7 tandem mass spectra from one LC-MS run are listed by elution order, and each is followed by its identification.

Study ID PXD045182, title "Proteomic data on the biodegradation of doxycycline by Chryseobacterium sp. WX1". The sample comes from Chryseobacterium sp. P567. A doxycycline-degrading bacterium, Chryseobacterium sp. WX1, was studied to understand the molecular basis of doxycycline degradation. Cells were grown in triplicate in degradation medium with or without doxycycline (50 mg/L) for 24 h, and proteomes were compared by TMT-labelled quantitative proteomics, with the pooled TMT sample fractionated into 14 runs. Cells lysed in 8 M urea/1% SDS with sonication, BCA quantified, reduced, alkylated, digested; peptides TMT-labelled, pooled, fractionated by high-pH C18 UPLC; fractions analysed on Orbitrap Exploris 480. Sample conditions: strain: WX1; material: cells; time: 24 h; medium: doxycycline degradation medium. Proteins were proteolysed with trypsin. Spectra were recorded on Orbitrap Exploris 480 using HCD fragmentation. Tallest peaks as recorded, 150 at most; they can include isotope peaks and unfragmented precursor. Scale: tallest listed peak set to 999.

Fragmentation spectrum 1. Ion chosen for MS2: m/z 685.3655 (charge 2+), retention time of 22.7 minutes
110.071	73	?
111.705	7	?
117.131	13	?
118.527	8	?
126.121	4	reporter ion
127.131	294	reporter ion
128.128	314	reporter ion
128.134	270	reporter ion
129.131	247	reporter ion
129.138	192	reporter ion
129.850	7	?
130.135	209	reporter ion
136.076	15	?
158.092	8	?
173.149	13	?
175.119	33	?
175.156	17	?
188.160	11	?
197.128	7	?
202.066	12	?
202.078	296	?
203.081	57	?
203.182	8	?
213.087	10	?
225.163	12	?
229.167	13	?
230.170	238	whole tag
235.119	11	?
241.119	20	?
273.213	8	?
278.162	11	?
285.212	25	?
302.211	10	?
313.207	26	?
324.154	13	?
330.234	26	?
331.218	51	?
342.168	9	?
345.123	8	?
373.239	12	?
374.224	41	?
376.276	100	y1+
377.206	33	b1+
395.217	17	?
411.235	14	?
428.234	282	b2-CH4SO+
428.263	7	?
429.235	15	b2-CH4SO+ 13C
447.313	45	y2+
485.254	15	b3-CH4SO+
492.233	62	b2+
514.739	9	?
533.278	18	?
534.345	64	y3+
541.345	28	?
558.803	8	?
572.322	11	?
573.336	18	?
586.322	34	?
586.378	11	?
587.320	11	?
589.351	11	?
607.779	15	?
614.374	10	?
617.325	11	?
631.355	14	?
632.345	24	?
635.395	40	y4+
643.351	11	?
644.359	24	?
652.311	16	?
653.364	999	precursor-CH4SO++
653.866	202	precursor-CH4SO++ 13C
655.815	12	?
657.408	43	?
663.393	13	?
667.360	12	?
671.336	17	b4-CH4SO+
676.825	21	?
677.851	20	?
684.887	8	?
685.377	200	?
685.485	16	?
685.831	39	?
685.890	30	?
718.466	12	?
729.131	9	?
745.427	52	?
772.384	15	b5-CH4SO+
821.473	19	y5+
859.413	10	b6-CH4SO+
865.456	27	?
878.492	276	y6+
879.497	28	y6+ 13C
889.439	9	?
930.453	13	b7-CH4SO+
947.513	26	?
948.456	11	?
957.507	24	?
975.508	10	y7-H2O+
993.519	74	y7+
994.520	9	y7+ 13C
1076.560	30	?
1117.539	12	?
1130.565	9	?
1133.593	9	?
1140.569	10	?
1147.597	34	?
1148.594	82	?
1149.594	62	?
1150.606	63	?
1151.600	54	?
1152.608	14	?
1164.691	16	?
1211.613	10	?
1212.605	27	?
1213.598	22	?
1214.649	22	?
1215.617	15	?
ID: [TMT6plex]-M[Oxidation]N[Deamidated]GWTSAK[TMT6plex] (confidence 90%)
Mods: a TMT 6/10/11-plex tag on the N-terminus, oxidation on M1, deamidation on N2 and a TMT 6/10/11-plex tag on K8; Precursor mass error: +3.7 ppm; Explained intensity: 64%

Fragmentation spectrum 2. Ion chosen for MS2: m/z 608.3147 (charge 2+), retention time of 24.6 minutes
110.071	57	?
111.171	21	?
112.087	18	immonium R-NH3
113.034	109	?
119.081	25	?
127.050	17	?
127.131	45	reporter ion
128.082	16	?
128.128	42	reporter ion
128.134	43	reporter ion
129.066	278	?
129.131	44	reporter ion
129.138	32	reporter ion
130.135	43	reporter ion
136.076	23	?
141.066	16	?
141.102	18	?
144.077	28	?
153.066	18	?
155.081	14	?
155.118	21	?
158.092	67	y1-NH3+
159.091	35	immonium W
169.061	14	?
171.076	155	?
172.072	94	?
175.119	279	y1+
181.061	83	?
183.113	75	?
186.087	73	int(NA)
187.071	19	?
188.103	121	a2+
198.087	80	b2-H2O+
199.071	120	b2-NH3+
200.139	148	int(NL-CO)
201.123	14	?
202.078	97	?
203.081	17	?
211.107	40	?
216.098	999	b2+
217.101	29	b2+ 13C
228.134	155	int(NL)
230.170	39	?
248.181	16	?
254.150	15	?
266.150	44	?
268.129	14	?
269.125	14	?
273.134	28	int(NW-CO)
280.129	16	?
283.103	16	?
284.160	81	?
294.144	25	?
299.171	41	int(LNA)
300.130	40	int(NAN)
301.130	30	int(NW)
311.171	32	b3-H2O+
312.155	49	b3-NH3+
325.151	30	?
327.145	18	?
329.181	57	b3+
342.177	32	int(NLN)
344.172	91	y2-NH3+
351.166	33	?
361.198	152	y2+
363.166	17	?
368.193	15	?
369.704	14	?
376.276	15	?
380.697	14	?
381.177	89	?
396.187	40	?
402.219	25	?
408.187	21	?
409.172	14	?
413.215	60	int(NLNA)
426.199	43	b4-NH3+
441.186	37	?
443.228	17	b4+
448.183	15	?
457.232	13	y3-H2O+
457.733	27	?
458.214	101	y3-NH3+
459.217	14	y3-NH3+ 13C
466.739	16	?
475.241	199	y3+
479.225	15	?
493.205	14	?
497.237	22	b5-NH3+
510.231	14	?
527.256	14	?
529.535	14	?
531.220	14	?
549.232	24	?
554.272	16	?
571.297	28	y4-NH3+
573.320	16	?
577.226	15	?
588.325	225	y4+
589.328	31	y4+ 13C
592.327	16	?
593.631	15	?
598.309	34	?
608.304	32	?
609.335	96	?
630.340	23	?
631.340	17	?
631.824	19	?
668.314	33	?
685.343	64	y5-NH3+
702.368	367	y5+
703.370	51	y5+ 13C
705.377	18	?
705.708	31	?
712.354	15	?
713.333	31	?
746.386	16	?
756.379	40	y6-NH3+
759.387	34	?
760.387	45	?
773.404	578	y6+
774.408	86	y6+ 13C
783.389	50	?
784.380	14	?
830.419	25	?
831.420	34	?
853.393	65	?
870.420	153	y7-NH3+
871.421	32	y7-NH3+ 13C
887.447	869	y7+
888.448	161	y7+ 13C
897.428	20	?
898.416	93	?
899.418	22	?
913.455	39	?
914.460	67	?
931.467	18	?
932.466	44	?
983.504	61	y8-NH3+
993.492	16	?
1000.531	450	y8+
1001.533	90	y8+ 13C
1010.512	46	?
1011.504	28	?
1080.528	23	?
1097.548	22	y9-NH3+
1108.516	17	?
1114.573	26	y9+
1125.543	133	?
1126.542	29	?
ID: TNLNANLNWR (confidence 99%)
Mods: none; Precursor mass error: -0.6 ppm; Explained intensity: 66%; From protein: TonB-dependent receptor (EU348_09535, A0A411DM21); Location: 266-275

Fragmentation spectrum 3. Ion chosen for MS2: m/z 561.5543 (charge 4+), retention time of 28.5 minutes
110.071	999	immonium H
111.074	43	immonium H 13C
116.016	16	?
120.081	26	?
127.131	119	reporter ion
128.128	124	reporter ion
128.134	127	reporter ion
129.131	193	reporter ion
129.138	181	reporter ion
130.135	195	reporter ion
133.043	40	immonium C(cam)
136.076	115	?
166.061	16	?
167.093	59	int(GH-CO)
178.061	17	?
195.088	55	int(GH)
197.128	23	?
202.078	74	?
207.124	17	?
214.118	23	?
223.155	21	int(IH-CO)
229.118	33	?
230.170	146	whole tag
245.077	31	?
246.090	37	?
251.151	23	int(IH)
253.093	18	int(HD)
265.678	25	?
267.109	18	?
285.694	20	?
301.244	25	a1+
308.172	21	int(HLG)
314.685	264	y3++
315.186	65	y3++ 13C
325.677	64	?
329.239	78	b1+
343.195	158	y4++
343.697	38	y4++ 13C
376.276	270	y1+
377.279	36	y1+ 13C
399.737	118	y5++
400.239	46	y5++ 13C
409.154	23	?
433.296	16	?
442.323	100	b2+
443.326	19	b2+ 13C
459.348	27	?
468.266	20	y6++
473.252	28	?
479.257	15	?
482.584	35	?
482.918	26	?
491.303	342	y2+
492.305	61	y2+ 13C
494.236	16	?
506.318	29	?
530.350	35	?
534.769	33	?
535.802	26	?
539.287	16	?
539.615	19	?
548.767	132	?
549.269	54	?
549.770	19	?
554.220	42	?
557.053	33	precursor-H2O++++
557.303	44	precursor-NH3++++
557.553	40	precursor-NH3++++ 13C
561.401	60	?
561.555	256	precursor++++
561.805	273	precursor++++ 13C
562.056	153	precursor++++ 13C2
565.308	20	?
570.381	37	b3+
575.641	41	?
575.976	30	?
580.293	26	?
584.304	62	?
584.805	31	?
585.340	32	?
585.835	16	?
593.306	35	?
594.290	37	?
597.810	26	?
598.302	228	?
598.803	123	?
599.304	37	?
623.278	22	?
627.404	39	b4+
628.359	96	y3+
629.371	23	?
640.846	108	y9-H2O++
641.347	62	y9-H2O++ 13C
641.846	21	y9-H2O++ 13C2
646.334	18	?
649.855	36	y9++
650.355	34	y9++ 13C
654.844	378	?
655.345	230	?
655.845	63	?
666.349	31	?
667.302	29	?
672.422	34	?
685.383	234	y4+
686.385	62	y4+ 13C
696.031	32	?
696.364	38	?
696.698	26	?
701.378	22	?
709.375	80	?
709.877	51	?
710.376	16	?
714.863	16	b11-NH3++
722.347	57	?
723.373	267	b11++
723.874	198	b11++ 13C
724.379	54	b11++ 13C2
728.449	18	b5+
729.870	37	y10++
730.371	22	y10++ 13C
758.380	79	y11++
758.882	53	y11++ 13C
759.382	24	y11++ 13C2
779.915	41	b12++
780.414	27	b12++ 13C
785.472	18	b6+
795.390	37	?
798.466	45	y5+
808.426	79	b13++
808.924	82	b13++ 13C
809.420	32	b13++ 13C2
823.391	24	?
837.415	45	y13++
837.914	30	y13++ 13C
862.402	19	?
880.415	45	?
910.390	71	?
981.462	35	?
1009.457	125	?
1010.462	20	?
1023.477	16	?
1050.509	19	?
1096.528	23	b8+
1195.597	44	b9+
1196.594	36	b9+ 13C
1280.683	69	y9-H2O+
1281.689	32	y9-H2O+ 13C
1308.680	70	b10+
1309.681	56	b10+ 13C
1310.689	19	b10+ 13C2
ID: [TMT6plex]-VIQGTGC[Carbamidomethyl]EVIHLGHDK[TMT6plex], carrying a sodium ion in place of a proton (+21.982 Da) at an undetermined site (confidence 90%)

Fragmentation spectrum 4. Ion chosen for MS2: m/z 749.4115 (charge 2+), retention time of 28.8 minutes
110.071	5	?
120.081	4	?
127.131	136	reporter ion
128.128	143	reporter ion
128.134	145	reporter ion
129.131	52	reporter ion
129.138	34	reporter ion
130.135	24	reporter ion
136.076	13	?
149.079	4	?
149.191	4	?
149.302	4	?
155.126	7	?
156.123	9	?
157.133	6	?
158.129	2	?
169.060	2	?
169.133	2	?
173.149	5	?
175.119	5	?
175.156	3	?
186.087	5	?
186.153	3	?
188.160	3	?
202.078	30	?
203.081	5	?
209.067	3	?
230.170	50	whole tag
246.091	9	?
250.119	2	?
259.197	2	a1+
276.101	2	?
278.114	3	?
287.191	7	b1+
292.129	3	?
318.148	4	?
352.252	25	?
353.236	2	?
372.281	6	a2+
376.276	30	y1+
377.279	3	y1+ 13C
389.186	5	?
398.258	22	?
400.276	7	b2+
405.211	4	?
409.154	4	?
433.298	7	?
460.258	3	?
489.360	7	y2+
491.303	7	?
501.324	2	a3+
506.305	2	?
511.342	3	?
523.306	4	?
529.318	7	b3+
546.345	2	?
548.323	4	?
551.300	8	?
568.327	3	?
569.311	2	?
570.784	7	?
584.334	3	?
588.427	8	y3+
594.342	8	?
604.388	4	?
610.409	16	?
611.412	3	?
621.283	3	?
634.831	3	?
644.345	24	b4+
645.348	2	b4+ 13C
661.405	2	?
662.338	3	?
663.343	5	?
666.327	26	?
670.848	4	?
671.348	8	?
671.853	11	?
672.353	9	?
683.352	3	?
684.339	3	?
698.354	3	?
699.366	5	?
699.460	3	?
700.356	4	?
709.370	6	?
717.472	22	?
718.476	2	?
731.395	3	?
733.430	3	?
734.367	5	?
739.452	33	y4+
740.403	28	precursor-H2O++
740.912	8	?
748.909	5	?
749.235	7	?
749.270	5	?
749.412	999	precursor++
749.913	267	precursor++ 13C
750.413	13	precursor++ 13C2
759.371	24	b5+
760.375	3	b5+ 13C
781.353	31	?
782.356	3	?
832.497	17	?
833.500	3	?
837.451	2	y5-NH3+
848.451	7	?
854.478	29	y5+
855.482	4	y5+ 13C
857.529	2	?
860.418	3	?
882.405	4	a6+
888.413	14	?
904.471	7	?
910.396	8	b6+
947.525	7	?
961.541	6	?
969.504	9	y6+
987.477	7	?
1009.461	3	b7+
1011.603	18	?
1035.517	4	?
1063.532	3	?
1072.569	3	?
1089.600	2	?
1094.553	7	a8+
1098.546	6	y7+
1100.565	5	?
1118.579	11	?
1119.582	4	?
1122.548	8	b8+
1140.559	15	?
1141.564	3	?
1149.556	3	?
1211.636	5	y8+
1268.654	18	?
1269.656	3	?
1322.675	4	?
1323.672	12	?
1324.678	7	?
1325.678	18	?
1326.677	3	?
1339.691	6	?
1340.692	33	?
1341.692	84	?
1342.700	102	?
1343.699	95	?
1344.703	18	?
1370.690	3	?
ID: [TMT6plex]-GIEDDEVLK[TMT6plex] plus a sodium ion in place of a proton (+21.982 Da), site not determined (confidence 90%)
From protein: Magnesium-transporting ATPase, P-type 1 (mgtA, A0AAD0Z0D1); Location: 373-381

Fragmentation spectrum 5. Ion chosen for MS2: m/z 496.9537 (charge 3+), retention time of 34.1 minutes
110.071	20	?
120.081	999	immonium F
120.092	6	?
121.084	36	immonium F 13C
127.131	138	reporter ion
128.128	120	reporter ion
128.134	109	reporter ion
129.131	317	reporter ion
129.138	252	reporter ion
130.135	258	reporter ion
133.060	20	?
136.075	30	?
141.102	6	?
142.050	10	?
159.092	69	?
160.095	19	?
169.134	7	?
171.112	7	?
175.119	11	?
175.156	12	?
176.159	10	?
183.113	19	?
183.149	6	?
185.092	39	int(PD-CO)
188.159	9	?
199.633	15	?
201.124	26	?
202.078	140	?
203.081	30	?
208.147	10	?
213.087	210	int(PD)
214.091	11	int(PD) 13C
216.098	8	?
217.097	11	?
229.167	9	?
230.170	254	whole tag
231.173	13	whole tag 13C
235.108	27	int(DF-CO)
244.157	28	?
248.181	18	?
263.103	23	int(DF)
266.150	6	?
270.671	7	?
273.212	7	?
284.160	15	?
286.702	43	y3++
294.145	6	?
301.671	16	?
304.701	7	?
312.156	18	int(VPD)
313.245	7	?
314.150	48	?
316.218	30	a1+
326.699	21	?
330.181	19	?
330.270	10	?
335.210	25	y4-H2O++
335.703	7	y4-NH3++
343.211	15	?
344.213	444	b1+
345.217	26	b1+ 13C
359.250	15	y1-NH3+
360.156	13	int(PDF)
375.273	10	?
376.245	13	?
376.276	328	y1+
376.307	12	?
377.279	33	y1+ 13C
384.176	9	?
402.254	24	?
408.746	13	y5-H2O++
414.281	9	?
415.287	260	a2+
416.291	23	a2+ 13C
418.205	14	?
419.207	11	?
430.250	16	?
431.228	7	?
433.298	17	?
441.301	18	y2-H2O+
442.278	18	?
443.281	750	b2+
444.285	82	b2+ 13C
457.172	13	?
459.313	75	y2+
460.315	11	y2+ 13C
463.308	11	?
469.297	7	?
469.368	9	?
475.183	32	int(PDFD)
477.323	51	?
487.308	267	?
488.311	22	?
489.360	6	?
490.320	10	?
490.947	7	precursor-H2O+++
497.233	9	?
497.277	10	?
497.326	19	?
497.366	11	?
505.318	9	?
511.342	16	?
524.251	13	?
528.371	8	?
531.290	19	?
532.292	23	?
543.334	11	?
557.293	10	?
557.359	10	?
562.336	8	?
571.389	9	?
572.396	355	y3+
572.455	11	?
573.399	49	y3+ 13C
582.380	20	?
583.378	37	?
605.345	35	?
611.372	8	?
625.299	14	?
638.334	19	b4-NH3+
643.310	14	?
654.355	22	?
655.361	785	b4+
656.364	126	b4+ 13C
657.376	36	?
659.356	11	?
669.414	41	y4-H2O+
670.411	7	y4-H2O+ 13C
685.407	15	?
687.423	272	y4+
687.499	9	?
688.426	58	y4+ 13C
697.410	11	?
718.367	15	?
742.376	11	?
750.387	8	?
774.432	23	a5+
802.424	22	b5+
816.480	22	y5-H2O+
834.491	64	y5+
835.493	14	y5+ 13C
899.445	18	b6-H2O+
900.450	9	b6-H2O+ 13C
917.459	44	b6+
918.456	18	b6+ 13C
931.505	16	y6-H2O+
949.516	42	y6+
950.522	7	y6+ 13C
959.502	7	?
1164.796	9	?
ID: [TMT6plex]-NVPDFDLT[Dehydrated]K[TMT6plex] (confidence 90%)
Mods: a TMT 6/10/11-plex tag on the N-terminus, dehydration on T8 and a TMT 6/10/11-plex tag on K9; Precursor mass error: +0.2 ppm; Explained intensity: 80%

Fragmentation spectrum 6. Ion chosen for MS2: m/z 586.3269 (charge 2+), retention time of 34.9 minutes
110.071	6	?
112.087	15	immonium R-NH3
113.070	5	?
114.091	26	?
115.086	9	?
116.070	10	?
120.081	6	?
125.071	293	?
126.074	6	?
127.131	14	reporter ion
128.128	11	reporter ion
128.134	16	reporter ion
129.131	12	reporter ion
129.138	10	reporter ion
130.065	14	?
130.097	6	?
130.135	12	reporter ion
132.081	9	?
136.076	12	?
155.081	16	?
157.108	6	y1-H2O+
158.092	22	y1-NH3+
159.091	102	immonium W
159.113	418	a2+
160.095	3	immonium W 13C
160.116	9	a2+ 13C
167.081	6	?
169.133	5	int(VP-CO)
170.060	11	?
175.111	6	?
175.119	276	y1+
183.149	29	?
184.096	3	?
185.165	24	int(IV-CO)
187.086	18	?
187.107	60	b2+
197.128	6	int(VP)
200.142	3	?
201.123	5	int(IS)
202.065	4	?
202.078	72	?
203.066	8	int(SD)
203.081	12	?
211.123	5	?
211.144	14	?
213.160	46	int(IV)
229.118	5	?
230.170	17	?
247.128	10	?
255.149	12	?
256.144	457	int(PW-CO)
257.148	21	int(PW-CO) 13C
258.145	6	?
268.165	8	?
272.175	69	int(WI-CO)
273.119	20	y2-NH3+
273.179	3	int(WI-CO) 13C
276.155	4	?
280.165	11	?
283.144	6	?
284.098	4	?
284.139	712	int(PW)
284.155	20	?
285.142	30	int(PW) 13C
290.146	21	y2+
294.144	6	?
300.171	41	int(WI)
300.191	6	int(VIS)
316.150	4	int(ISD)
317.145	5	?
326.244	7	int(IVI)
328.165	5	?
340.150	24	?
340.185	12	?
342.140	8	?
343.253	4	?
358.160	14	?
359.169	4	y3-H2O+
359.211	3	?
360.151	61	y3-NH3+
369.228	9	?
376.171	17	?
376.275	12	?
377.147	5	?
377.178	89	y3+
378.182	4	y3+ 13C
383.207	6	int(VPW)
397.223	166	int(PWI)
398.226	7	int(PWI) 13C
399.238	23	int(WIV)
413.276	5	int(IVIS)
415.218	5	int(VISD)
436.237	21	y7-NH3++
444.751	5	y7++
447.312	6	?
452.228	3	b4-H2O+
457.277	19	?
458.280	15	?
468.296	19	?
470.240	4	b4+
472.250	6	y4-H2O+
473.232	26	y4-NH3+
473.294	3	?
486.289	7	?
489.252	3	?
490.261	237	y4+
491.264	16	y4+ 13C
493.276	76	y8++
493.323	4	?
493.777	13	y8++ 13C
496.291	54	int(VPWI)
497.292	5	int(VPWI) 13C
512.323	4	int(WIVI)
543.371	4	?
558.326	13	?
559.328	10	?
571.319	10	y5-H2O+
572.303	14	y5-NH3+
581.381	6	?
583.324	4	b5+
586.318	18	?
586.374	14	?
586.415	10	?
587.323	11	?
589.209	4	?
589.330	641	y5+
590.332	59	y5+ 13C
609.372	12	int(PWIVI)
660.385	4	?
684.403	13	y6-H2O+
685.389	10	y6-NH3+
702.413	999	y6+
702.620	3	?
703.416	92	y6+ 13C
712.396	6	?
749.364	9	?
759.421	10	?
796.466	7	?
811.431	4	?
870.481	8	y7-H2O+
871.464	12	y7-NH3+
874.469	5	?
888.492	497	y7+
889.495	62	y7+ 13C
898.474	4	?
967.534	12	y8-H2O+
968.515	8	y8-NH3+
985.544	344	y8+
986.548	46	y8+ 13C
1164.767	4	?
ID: SVPWIVISDR (confidence 99%)
Mods: none; Precursor mass error: -0.4 ppm; Explained intensity: 85%

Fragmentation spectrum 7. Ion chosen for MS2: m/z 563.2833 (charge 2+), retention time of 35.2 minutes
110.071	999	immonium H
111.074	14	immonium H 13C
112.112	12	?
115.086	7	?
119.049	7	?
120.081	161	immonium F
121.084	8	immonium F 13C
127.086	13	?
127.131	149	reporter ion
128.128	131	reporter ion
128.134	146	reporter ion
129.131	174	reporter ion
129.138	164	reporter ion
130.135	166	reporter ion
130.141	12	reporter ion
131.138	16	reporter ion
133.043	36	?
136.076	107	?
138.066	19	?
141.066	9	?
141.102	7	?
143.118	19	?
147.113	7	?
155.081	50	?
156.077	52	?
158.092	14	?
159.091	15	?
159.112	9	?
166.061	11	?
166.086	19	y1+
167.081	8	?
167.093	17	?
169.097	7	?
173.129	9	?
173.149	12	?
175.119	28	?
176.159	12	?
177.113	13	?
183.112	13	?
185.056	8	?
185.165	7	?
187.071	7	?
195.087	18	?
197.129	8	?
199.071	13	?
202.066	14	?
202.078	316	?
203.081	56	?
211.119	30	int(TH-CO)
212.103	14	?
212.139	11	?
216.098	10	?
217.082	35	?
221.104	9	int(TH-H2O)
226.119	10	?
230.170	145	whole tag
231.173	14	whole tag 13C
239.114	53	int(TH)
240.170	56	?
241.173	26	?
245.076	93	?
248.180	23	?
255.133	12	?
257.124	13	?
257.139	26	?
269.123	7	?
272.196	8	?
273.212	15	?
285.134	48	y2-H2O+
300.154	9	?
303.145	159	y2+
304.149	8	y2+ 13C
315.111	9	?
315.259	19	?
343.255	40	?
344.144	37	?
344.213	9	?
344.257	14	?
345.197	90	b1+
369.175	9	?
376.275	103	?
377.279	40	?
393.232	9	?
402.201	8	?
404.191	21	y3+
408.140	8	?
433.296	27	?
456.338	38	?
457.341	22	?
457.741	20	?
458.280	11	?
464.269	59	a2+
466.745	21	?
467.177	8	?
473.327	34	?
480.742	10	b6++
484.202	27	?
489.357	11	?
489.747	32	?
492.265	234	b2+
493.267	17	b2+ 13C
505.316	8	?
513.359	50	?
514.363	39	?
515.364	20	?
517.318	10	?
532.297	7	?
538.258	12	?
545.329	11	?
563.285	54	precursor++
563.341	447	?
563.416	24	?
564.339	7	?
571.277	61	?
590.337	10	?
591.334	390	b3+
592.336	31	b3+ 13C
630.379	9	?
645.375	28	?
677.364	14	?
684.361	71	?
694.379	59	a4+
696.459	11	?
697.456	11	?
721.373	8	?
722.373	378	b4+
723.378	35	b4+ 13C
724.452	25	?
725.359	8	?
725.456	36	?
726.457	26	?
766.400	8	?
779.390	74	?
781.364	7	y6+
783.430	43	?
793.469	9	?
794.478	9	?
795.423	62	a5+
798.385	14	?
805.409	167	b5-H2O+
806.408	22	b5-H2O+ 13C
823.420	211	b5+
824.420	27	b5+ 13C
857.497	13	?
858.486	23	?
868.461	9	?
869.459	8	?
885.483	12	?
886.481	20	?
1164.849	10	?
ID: [TMT6plex]-DFVMTHF (confidence 98%)
Mods: a TMT 6/10/11-plex tag on the N-terminus; Precursor mass error: -0.6 ppm; Explained intensity: 59%; Peptide ends: one end was not made by the enzyme